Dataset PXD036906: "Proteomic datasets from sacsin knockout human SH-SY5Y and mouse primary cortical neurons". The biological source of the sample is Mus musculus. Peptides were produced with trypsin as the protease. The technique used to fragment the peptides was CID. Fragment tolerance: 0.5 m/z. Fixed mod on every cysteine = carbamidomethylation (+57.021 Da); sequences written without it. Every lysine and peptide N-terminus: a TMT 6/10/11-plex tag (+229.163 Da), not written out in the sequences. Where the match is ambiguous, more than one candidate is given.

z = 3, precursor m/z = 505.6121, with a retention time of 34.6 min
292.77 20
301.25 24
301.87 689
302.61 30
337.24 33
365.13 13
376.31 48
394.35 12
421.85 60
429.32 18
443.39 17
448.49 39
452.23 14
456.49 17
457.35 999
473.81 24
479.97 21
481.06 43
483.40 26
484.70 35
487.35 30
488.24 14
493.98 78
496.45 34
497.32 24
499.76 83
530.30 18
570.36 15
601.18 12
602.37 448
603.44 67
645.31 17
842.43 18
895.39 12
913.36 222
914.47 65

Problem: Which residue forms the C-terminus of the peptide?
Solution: Lysine, symbol K.

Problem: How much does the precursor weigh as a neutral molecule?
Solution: The neutral mass is 1513.814 Da, from (m/z − 1.00728) × 3.

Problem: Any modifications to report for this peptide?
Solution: No modification to report.

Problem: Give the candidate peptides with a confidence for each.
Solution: AQPSDNAPEK - 0.99

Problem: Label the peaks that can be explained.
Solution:
- 376.31: y1
- 602.37: y3
- 301.87: y3^2+
- 337.24: y4^2+
- 301.25: b1
- 429.32: b2
- 842.43: b6
- 421.85: b6^2+
- 913.36: b7
- 457.35: b7^2+
- 487.35: y2-18
- 499.76: precursor-18^3+
- 603.44: y3 M+1
- 914.47: b7 M+1

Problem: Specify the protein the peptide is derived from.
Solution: Myc box-dependent-interacting protein 1 (Bin1, O08539), residues 283 to 292.

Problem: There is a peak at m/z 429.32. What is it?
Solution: What appears at m/z 429.32 is b2, namely the first 2 residues (AQ), charge 1+.

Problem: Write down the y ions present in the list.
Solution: y1, y3 and y4.

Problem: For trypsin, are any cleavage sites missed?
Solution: No missed cleavages.